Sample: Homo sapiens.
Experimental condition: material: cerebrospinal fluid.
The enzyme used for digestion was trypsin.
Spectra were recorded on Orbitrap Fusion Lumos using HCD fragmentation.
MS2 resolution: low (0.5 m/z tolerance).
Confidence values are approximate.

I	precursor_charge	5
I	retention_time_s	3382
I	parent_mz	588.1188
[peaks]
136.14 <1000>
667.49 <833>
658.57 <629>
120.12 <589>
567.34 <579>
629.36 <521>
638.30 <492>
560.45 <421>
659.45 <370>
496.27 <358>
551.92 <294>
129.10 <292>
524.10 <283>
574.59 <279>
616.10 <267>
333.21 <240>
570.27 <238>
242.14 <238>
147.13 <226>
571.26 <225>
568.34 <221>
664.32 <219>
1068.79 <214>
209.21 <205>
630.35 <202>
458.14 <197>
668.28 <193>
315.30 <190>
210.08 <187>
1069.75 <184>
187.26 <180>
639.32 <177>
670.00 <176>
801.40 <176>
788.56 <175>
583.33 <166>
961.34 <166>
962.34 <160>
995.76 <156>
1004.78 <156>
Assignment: LQLKHLSLLTTLSNRVCSQYAAYGEK
Chance of being right: 99%
Chemical formula: C130H214N36O39S | Precursor error: -0.5 ppm | Protein: Vitamin D-binding protein (GC, P02774) | Residues: 204-229 | Precursor neutral mass: 2935.558 Da
Marked peaks: 129.10 y1-H2O; 136.14 imm Y; 147.13 y1; 242.14 b2; 333.21 y3; 496.27 y4; 524.10 b9^2; 560.45 y10^2; 567.34 y5; 568.34 y5+i; 574.59 b10^2; 638.30 y6; 639.32 y6+i; 788.56 y14^2; 801.40 y7; 961.34 b17^2; 995.76 b18-H2O^2; 1004.78 b18^2; 1068.79 b19^2